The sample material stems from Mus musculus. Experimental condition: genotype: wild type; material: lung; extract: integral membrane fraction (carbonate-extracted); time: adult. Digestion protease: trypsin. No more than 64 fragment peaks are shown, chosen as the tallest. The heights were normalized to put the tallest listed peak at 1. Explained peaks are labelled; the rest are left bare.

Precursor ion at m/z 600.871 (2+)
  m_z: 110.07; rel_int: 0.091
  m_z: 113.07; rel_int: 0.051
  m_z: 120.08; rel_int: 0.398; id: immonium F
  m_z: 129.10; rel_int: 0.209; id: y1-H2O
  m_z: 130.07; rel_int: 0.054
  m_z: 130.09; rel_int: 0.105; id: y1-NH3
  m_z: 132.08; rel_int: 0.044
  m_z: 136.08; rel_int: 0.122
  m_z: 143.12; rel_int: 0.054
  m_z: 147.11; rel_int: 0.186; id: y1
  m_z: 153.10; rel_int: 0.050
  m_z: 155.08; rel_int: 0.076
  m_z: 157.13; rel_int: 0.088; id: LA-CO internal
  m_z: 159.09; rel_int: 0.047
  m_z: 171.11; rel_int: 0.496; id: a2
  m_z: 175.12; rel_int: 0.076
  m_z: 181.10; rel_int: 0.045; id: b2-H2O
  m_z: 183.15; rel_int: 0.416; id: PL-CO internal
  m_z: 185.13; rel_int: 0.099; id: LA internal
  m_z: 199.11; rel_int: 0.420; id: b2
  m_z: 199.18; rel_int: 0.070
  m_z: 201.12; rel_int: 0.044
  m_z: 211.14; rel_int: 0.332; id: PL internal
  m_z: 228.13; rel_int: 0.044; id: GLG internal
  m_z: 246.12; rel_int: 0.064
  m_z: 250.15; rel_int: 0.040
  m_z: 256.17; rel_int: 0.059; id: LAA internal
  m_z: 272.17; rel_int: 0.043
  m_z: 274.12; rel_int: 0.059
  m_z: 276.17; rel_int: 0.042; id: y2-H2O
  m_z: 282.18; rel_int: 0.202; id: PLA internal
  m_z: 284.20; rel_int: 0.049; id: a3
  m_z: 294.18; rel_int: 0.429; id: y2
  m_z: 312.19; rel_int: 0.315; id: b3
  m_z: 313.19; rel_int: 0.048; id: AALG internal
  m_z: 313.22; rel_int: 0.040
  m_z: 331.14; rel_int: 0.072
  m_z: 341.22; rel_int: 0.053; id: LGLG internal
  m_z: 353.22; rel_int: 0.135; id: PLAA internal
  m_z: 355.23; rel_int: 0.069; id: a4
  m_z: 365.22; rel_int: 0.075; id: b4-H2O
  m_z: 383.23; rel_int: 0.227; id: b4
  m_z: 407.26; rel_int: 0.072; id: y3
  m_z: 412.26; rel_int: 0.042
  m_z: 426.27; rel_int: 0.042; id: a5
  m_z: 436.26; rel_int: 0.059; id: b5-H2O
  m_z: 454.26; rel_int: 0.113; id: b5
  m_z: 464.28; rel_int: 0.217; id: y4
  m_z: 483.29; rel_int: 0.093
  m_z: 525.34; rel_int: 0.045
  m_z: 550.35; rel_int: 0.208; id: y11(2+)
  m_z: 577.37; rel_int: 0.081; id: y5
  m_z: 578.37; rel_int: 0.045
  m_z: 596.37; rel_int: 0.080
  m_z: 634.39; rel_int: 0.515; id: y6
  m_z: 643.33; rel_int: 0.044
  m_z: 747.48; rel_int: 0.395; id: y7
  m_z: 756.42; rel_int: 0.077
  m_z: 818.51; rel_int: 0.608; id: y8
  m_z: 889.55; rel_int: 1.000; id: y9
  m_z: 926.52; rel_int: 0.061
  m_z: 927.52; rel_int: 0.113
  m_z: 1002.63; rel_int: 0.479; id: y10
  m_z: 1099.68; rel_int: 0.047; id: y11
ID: TPLAALGLGLFK
Posterior probability: 0.99
PTMs: none
Formula: C58H97N13O14
Theoretical neutral mass: 1199.7278 Da
Protein: Monocarboxylate transporter 11 (Slc16a11, Q5NC32)
Protein positions: 205-216
Taxon: Mus musculus
Precursor neutral mass: 1199.727 Da
Order not shown by the fragments: none